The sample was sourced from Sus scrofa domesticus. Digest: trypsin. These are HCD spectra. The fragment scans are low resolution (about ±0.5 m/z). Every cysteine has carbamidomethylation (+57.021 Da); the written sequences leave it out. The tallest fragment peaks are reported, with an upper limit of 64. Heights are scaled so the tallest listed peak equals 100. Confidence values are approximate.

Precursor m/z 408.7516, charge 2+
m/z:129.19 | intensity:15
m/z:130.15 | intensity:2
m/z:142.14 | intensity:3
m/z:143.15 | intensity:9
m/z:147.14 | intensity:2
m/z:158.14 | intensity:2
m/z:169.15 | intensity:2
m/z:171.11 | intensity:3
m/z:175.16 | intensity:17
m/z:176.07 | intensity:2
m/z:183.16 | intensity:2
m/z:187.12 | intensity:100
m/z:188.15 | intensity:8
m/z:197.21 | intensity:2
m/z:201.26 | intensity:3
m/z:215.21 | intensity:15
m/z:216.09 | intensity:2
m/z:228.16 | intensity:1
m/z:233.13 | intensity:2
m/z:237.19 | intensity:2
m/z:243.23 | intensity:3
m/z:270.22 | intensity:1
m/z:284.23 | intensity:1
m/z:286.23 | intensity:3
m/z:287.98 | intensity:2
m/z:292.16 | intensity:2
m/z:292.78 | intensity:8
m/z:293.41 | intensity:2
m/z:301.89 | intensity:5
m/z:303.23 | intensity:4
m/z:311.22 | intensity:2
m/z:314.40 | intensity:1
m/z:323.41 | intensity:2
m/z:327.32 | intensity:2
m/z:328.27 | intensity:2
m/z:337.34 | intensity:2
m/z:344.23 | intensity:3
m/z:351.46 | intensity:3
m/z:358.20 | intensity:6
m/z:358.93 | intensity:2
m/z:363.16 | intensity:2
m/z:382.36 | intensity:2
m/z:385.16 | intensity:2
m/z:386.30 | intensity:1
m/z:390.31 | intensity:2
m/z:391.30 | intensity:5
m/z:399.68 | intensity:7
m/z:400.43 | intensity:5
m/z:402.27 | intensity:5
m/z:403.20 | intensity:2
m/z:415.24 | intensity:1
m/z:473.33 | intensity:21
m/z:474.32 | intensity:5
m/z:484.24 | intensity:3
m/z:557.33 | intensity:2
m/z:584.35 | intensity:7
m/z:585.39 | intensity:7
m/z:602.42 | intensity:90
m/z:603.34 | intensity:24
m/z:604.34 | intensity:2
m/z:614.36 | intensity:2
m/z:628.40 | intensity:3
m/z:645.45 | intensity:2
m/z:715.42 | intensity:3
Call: TIEAVKR 0.99
Modifications: none; Theoretical neutral mass: 815.4865 Da; Mass error: +2.6 ppm; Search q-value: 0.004; Source protein: Tropomyosin 3 (TPM3, A0A0B8RZ16); Protein positions: 6-12; Species: Sus scrofa; Measured neutral mass: 815.489 Da; Order not shown by the fragments: none
Assignments:
175.16,y1
303.23,y2
402.27,y3
473.33,y4
602.42,y5
301.89,y5²⁺
715.42,y6
358.20,y6²⁺
215.21,b2
344.23,b3
286.23,y2-NH3
584.35,y5-H2O
585.39,y5-NH3
292.78,y5-H2O²⁺
187.12,a2
403.20,y3 M+1
474.32,y4 M+1
603.34,y5 M+1